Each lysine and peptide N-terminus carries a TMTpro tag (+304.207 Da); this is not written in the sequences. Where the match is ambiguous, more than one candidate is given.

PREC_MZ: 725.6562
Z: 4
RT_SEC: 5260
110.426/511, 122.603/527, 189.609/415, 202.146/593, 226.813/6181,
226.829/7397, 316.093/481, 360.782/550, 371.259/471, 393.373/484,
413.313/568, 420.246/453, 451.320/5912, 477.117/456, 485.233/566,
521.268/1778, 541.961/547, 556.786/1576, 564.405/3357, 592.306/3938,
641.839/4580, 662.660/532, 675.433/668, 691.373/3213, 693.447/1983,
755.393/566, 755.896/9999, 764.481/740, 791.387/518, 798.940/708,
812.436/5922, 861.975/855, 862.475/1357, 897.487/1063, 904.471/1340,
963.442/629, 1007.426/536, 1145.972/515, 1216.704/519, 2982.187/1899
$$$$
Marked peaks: 755.896 b11^2+, 812.436 b12^2+, 451.320 y1, 641.839 b9^2+, 592.306 b8^2+, 564.405 y2, 691.373 b10^2+, 693.447 y3, 521.268 b6^2+, 556.786 b7^2+, 862.475 b13^2+ iso1, 904.471 b5, 897.487 b14^2+, 861.975 b13^2+, 764.481 y4, 675.433 y3-H2O, 485.233 int. ENQL, 791.387 b4, 420.246 b1
Assignment: DENQLHAAVVELVALDNAEIK
Reliability: 99%
PTMs: only the fixed ones
Formula: C115[13C]14H213N29[15N]4O41
Calculated mass: 2898.5948 Da
Protein match: ABC transporter permease (sufB, Q6MRA6)
Protein positions: 249-269
Species: Bdellovibrio bacteriovorus
Stretches of unproven order: E2-Q4, L15-N17

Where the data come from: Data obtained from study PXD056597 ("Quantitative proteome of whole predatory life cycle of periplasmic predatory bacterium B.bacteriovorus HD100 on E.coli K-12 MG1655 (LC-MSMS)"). The material is from Bdellovibrio bacteriovorus HD100. Recorded for this sample: strain: HD100 and K-12 MG1655; material: cell pellet; genotype: wild type; medium: Ca/HEPES buffer. The peptides come from proteins digested with trypsin. MS used: Orbitrap Fusion Lumos.